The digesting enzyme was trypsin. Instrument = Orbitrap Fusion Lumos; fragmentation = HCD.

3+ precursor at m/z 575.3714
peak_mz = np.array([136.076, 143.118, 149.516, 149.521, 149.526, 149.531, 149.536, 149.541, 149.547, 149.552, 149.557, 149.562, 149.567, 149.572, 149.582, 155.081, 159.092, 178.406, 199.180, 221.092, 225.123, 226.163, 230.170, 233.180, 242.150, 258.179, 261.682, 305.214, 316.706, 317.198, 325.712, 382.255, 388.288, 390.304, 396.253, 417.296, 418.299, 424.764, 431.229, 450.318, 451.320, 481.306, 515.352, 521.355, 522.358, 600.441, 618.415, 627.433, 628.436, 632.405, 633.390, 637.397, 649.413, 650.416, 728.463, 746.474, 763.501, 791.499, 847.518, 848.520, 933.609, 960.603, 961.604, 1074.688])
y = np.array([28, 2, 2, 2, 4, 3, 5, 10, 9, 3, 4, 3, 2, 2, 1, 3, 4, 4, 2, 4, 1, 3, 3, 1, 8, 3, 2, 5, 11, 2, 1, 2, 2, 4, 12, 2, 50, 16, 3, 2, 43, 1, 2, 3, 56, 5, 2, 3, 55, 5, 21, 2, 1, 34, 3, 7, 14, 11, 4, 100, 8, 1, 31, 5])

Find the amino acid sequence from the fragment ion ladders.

Neutral precursor mass: 1723.092 Da, from m/z 575.3714 at charge 3+.

We read the y series from the C-terminus, starting from water plus a proton (19.018):
y1 451.320: +432.302 = K(+304.21)
y2 522.358: +71.038 = A
y3 650.416: +128.058 = Q
y4 763.501: +113.085 = L/I
y6 933.609: +170.108 = maybe A + V, or G + L/I; order not shown
Beyond the last y ion, up to the whole peptide (MH+): 790.49 = a stretch that the mass alone does not identify

b ions, from the N-terminus, starting at a proton (1.007):
b1 418.299: +417.292 = L/I with the terminal +304.21
b2 515.352: +97.053 = P
b3 628.436: +113.084 = L/I
b4 791.499: +163.063 = Y
b5 848.520: +57.021 = G
b6 961.604: +113.084 = L/I
b7 1074.688: +113.084 = L/I
Final b -> MH+ less water: 631.40 = a stretch that the mass alone does not identify

We match the spectrum to [TMTpro]-LPLYGLLQAK[TMTpro], calculated mass 1723.089 Da. Telling L from I takes more than these masses.

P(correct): 99%
Marked peaks:
- b5, 848.520
- y2, 522.358
- b3, 628.436
- b1, 418.299
- y1, 451.320
- y3, 650.416
- b6, 961.604
- Imm-Y, 136.076
- y3-NH3, 633.390
- y4, 763.501
- b4, 791.499
- internal LQ, 242.150
- y6, 933.609
- y4-NH3, 746.474
- y3-H2O, 632.405
- b7, 1074.688
- a3, 600.441
- tag ion, 305.214
- a1, 390.304
- internal YG, 221.092
- y1^2+, 226.163
- internal PLYG, 431.229
- b2, 515.352
- y2^2+, 261.682
- y4^2+, 382.255
- y3-NH3^2+, 317.198
- y3^2+, 325.712